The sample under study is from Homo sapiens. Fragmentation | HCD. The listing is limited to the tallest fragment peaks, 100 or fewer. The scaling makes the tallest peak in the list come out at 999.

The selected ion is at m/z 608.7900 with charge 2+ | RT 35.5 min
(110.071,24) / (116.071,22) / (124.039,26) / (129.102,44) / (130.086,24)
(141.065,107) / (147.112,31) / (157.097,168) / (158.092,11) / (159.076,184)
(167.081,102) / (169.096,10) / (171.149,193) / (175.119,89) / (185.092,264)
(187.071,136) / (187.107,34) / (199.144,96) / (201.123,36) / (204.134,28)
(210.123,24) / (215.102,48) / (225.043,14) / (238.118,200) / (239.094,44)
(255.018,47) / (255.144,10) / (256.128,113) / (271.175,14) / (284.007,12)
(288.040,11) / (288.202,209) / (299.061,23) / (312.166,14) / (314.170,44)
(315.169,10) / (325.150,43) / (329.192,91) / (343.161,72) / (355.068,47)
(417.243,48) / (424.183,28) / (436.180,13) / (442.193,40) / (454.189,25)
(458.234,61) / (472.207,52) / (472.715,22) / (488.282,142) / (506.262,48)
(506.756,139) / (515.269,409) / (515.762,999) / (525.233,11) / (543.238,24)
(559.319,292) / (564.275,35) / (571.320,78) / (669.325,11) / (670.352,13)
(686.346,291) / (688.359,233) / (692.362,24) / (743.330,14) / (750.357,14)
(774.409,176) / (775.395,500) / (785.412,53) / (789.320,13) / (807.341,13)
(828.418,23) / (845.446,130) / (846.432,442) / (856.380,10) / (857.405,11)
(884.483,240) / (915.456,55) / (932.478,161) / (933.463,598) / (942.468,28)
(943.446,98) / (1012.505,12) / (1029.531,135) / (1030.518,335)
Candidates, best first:
* GEPSASQ(deam)AAELR (firm)
Modified residues: deamidation on Q7
Molecular formula: C49H81N15O21
Precursor error: -6.3 ppm
Explained intensity: 61%
Protein match: ADP-ribose glycohydrolase MACROD1 (MACROD1, Q9BQ69)
Location: 233-244
Taxon: Homo sapiens
Fragment annotation:
515.762: y10++
933.463: y9+
775.395: y7+
846.432: y8+
1030.518: y10+
559.319: y5+
185.092: int PS
688.359: y6+
288.202: y2+
159.076: a2+
157.097: int PS-CO
488.282: y4+
506.756: y10-H2O++
187.071: b2+
256.128: a3+
167.081: int PS-H2O
175.119: y1+
343.161: int PSAS
458.234: y9-H2O++
915.456: y9-H2O+
417.243: y3+
314.170: int AEL
442.193: b5+
424.183: b5-H2O+
543.238: int PSASQ(deam)A
828.418: y8-H2O+
271.175: y2-NH3+
670.352: y6-H2O+
1012.505: y10-H2O+
158.092: y1-NH3+